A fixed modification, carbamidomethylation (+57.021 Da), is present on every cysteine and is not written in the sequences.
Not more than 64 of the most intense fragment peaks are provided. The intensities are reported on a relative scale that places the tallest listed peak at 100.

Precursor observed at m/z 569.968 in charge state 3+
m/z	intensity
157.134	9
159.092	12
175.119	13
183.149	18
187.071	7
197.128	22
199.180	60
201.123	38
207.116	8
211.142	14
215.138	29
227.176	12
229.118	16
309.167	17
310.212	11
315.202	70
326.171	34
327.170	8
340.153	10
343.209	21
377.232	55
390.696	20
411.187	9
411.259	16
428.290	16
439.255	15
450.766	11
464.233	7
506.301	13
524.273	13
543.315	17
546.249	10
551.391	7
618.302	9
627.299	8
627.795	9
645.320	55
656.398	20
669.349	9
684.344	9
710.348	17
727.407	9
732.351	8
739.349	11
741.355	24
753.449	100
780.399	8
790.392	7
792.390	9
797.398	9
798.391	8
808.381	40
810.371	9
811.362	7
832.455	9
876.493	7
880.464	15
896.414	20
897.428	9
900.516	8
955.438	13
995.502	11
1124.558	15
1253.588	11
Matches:
  TSDKNVYFPLDIPAK, probability 99%
PTMs: none; Theoretical neutral mass: 1706.8879 Da; Intensity explained: 50%; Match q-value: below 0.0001; Observed mass: 1706.882 Da
Matched peaks: 315.202: y_3, 428.290: y_4, 543.315: y_5, 656.398: y_6, 753.449: y_7, 377.232: y_7++, 900.516: y_8, 450.766: y_8++, 546.249: b_5, 645.320: b_6, 808.381: b_7, 955.438: b_8, 201.123: y_2-NH3, 411.259: y_4-NH3, 627.299: b_6-H2O, 183.149: internal PL-CO, 211.142: internal PL, 229.118: internal LD, 326.171: internal PLD, 439.255: internal PLDI

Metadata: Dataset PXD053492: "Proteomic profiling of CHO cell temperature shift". The sample was sourced from Cricetulus griseus. Sample details: strain: CHO-K1 (monoclonal antibody producing); material: cells; medium: SFM-II; treatment: 37 °C (no shift). Digestion of the proteins employed trypsin. MS2 spectra: HCD, acquired on Orbitrap Eclipse.